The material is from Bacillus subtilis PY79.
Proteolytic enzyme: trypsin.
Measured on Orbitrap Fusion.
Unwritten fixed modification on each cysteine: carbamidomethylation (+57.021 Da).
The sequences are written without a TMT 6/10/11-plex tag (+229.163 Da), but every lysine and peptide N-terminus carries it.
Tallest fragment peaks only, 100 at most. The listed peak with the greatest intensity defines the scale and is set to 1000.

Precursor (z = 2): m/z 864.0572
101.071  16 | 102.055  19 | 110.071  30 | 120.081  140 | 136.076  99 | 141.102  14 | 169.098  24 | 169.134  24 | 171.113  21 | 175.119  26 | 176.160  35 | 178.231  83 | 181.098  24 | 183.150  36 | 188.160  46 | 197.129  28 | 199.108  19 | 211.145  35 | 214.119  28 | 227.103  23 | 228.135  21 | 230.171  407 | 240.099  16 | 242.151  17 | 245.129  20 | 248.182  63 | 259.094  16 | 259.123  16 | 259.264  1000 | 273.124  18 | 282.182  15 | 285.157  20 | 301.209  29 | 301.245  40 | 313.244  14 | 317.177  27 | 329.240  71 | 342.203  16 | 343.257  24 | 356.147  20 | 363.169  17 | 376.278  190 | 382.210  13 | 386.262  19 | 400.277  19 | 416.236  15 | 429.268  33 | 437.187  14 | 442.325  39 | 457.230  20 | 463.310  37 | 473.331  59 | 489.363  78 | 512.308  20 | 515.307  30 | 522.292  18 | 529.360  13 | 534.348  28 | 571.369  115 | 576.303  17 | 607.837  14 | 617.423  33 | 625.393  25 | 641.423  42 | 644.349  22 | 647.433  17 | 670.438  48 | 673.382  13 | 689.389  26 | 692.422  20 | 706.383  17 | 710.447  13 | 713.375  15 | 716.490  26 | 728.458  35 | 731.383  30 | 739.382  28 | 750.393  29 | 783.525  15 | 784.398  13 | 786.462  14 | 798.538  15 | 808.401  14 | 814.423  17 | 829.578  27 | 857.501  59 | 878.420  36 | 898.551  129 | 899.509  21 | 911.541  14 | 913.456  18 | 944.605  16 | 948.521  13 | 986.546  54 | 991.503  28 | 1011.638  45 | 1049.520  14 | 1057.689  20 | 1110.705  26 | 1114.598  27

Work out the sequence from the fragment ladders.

For precursor m/z 864.0572 and charge 2+: neutral mass 1726.100 Da.

y-ion ladder, read starting at the C-terminus, from H2O plus a proton (19.018):
y1 376.278: +357.260 = K(+229.16)
y2 489.363: +113.085 = L/I
y3 617.423: +128.060 = Q
y4 716.490: +99.067 = V
y5 829.578: +113.088 = L/I
y6 944.605: +115.027 = D
y7 1057.689: +113.084 = L/I
Beyond the last y ion, up to the whole peptide (MH+): 669.42 = a gap, not read here

b ions in order from the N-terminus, measured from a proton (1.007):
b1 329.240: +328.233 = V with the terminal +229.16
b2 442.325: +113.085 = L/I
b3 571.369: +129.044 = E
b4 670.438: +99.069 = V
b5 783.525: +113.087 = L/I
b6 898.551: +115.026 = D
b7 1011.638: +113.087 = L/I
b8 1110.705: +99.067 = V
The gap from the last b ion to the whole peptide (MH+, less water) is 598.39, which corresponds to a gap, not read here

Spectrum assigned to VLEVLDLVQLK (calc. 1726.101 Da). The mass differences alone cannot distinguish L from I.

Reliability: 99%
Peak identities: [(230.171, "cleaved tag"), (376.278, "y1"), (898.551, "b6"), (571.369, "b3"), (489.363, "y2"), (329.240, "b1"), (670.438, "b4"), (1011.638, "b7"), (301.245, "a1"), (442.325, "b2"), (617.423, "y3"), (829.578, "y5"), (716.490, "y4"), (1110.705, "b8"), (457.230, "internal EVLD"), (1057.689, "y7"), (102.055, "immonium E"), (101.071, "immonium Q"), (944.605, "y6"), (342.203, "internal LEV"), (783.525, "b5")]